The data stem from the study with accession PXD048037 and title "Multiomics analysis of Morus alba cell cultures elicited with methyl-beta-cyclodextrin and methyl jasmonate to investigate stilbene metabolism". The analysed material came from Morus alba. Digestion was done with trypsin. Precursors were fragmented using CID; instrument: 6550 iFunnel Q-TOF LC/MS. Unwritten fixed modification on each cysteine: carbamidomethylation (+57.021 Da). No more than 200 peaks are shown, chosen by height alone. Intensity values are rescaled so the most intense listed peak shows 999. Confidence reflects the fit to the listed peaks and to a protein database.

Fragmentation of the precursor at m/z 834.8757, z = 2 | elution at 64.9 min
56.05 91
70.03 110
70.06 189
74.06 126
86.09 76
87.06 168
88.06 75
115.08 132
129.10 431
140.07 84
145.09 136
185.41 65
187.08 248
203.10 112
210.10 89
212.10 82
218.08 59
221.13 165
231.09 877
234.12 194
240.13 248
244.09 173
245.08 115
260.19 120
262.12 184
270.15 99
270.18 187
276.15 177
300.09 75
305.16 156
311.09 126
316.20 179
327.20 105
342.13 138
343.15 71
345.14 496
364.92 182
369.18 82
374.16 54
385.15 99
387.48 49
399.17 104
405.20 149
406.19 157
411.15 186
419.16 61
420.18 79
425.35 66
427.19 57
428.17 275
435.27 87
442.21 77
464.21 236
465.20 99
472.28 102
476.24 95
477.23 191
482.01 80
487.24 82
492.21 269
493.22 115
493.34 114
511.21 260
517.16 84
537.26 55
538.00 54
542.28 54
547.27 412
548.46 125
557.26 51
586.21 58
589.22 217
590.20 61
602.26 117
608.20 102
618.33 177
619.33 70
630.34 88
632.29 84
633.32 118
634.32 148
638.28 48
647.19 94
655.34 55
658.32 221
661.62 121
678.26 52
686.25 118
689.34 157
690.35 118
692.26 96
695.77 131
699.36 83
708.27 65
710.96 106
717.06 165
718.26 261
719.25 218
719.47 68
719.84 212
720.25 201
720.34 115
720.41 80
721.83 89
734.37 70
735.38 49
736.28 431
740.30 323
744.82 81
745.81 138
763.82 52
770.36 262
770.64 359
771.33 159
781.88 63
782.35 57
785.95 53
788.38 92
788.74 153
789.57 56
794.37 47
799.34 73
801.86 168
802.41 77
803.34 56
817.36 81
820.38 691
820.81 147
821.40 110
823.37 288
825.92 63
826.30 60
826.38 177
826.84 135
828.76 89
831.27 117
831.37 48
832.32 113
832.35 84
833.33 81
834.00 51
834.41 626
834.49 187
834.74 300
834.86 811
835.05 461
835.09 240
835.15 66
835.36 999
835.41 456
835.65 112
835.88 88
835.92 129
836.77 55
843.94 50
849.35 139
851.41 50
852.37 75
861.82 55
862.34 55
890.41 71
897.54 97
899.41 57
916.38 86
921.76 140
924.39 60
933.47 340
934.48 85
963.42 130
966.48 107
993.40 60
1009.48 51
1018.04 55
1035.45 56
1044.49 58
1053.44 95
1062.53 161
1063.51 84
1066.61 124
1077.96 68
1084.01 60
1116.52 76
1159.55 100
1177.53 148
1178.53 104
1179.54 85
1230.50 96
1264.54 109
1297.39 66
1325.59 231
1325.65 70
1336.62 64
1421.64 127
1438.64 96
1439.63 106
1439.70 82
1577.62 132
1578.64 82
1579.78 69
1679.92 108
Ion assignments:
ion	m/z
imm L/I	86.09
imm N	87.06
a2	203.10
b2	231.09
y2	276.15
b3	345.14
y3	405.20
a4	464.21
y4	476.24
b4	492.21
y5	547.27
b5-H2O	589.22
b5-NH3	590.20
y7	689.34
y7 iso1	690.35
b6-H2O	718.26
b6-NH3	719.25
y13 2+	719.84
b6-NH3 iso1	720.25
y13 2+ iso1	720.34
b6	736.28
y8-NH3	803.34
y8	820.38
b7-NH3	832.32
parent 2+	834.86
b7	849.35
y9	933.47
y10-H2O	1044.49
y10	1062.53
y11	1177.53
y11 iso1	1178.53
y11 iso2	1179.54
b12	1264.54
y13-NH3	1421.64
y13	1438.64
Proposed sequence: TENFDEIMAAAAEEK
Est. probability: 0.99
Chemical formula: C70H109N17O28S; Theoretical neutral mass: 1667.7349 Da; Precursor error: +1.2 ppm; Share of listed intensity explained: 28%; Cleavages seen: 11 of 14; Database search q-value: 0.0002; Precursor neutral mass: 1667.737 Da; Stretches of unproven order: T1-E2, E14-K15